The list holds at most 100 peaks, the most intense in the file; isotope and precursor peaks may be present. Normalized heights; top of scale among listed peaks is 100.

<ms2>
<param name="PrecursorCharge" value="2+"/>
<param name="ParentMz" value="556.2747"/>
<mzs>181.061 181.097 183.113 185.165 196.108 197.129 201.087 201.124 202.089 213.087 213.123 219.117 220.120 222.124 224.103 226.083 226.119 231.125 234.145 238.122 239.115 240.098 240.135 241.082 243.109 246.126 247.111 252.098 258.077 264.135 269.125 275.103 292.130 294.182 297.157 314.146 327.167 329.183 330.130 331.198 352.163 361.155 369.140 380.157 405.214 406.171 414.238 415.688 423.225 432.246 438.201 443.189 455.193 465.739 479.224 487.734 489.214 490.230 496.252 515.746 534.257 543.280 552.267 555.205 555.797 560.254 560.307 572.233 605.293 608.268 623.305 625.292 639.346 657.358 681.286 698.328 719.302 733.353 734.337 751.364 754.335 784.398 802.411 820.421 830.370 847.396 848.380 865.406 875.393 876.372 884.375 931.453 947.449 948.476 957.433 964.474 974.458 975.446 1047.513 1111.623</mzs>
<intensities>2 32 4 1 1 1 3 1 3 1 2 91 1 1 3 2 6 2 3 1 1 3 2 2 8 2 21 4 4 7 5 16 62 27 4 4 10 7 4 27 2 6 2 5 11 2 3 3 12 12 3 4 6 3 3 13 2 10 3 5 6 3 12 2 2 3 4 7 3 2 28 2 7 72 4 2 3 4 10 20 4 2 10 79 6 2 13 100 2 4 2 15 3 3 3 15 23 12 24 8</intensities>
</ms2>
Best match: YQYPQTPSK
Confidence: secure, 99%
Formula: C51H74N12O16
Error: +0.2 ppm
Intensity explained: 35%
Source protein: Congo red hypersensitive protein 2 (UTR2, P32623)
Species: Saccharomyces cerevisiae
Order taken from the database: S8-K9
Peak annotations:
| m/z | ion |
|---|---|
| 234.145 | y2+ |
| 331.198 | y3+ |
| 432.246 | y4+ |
| 560.307 | y5+ |
| 657.358 | y6+ |
| 329.183 | y6++ |
| 820.421 | y7+ |
| 948.476 | y8+ |
| 292.130 | b2+ |
| 455.193 | b3+ |
| 414.238 | y4-H2O+ |
| 543.280 | y5-NH3+ |
| 639.346 | y6-H2O+ |
| 802.411 | y7-H2O+ |
| 931.453 | y8-NH3+ |
| 465.739 | y8-H2O++ |
| 275.103 | b2-NH3+ |
| 264.135 | a2+ |
| 327.167 | PQT internal |
| 490.230 | YPQT internal |

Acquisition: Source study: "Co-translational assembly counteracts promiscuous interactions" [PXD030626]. The specimen is from Saccharomyces cerevisiae. The digestion used trypsin. The instrument used was Orbitrap Fusion Lumos. Processing: isotope clusters collapsed and converted to charge 1; other peaks left as measured.